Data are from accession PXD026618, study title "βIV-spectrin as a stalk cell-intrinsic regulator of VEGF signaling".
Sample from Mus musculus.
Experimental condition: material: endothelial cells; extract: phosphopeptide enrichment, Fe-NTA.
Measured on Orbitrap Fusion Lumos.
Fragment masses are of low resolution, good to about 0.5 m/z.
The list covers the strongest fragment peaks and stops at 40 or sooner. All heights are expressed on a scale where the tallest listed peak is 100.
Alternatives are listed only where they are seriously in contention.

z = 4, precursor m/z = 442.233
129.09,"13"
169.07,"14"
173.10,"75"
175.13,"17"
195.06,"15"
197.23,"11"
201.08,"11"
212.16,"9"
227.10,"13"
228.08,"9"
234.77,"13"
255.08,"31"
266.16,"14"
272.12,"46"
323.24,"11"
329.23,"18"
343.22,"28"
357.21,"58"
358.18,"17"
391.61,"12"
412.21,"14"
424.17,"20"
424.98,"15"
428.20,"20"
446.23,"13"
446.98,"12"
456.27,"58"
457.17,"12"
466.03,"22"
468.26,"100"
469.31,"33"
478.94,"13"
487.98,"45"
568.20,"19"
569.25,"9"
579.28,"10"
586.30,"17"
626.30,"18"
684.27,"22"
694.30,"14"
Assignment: RAEVLGHKT[Phospho]PEPVPR (0.99)
PTMs: phosphorylation on T9; Molecular formula: C74H125N24O24P; Theoretical neutral mass: 1764.9036 Da; Protein: Septin-9 (Septin9, Q80UG5); Residues: 135-149; Observed mass: 1764.903 Da; Residues whose order the peaks leave open: R1-E3, L5-G6, H7-K8, P10-E11, P12-V13
Fragment ions: {"a1": 129.09, "y1": 175.13, "y4(2+)": 234.77, "b7(3+) or y2-17": 255.08, "y2": 272.12, "a3 or y8-18(3+)": 329.23, "b3": 357.21, "b3 13C": 358.18, "b8(2+)": 446.23, "b4": 456.27, "b4 13C": 457.17, "y4": 468.26, "y4 13C": 469.31, "b9-98(2+)": 487.98, "y5-18": 579.28, "b6": 626.30, "y6": 694.30}